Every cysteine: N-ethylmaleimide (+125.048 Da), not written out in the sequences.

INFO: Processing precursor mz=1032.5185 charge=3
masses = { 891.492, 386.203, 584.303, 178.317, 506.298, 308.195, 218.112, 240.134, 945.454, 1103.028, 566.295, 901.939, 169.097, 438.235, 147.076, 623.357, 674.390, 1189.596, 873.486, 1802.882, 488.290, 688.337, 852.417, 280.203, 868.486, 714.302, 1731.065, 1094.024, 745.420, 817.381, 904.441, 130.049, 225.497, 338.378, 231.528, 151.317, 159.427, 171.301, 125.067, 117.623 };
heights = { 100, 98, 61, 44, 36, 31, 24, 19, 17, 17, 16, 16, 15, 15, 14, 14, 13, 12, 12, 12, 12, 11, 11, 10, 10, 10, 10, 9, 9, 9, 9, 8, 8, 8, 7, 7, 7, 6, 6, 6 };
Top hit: EAQPSPANVSHASSPTAAVSPFAPPIPTPAAQ
Certainty: 0.90
Next best: n/a
Molecular formula: C137H211N37O45
Precursor error: -0.7 ppm
Protein match: BY PROTMAP: gi|647401580|emb|CDR47921.1| RHTO0S15e03686g1_1 [Rhodosporidium toruloides] (FGENESH: predicted gene_7.386, A0A0K3CI07)
Protein positions: 564-595
Fragment ions:
891.492 → y_9
386.203 → y_4
584.303 → y_6
506.298 → internal-PPIPT
308.195 → internal-PPI
218.112 → y_2
240.134 → internal-PAA
945.454 → b_20^2
1103.028 → b_23^2
566.295 → y_6-18
901.939 → b_19^2
169.097 → internal-PA
438.235 → internal-PTPAA
147.076 → y_1
623.357 → internal-PFAPPI
873.486 → y_9-18
1802.882 → b_19
1094.024 → b_23-18^2
130.049 → y_1-17

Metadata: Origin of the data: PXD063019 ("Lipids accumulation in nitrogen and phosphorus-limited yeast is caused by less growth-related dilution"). The study's record names Yarrowia lipolytica and Rhodotorula toruloides. Experimental condition: strain: IFO0880; material: cells; method: label-free data-dependent acquisition, Orbitrap Fusion Lumos. The protease here was trypsin. Peptides were fragmented with HCD.